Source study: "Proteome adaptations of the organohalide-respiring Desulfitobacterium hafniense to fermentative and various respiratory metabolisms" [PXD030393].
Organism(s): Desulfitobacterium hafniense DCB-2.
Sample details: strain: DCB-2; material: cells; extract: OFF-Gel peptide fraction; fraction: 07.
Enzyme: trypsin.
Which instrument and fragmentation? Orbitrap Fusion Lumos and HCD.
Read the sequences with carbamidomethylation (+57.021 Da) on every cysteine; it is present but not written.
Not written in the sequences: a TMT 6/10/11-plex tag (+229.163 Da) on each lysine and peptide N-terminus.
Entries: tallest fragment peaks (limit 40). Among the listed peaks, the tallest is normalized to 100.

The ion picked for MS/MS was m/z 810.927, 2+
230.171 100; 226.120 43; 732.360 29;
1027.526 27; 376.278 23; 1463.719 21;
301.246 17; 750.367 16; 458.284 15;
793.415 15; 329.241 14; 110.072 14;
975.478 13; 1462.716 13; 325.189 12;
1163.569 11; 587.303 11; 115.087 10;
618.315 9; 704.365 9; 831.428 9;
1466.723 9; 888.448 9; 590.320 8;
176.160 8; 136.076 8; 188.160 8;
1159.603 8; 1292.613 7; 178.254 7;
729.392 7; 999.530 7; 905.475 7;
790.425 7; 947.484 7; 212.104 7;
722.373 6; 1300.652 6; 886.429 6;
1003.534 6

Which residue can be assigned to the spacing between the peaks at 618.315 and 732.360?
Spacing 114.045 -> asparagine (N), residue mass 114.043.

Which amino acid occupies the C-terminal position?
Tyrosine (Y).

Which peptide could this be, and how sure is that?
VECNVGRPQVAY [very strong, 99%]

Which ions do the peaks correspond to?
790.425 (y7) | 1003.534 (y9) | 1163.569 (y10) | 1292.613 (y11) | 329.241 (b1) | 458.284 (b2) | 618.315 (b3) | 732.360 (b4) | 831.428 (b5) | 888.448 (b6) | 1027.526 (b7-NH3) | 301.246 (a1) | 590.320 (a3) | 704.365 (a4) | 325.189 (int(PQV)) | 136.076 (Y immonium) | 230.171 (cleaved tag)

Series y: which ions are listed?
y7, y9, y10 and y11.

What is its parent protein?
Elongation factor G (fusA, B8G1W3), residues 470 to 481.

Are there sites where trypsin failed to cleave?
No missed cleavages.